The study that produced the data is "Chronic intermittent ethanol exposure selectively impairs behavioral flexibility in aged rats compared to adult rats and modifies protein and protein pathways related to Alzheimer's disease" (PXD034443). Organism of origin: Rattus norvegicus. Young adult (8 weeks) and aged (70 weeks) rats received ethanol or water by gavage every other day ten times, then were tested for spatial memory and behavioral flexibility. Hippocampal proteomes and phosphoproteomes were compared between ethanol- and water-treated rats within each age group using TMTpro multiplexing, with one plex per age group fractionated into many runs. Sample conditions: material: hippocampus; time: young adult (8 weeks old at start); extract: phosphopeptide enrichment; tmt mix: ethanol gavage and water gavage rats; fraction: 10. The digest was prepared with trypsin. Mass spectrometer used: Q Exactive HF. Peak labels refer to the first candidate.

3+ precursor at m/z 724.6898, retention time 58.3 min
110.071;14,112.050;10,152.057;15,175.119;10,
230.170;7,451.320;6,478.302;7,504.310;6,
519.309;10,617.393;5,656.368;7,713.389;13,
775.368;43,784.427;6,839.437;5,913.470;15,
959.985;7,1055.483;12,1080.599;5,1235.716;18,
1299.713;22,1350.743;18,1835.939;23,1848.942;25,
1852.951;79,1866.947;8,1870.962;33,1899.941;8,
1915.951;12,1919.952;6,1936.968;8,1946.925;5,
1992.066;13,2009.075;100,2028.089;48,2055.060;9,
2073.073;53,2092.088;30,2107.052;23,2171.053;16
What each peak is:
175.119  y1 +R
775.368  y8
504.310  b3 +[TMTpro]-AGA
617.393  b4 +L
1055.483  y11-H3PO4
1299.713  b10-H3PO4
1899.941  b17-H3PO4
Sequence: [TMTpro]-AGALM[Oxidation]VRPNS[Phospho]PQSSGSGR, probability 90%
Modifications: a TMTpro tag on the N-terminus, oxidation on M5 and phosphorylation on S10
Monoisotopic mass: 2171.0479 Da
Share of listed intensity explained: 14%
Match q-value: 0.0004
Source protein: Ankyrin repeat domain 63 (Ankrd63, A0A8I6AAG2)
Taxon: Rattus norvegicus
Measured neutral mass: 2171.048 Da
Order not fixed by the main ion series: A1-A3, M5-S10, P11-G17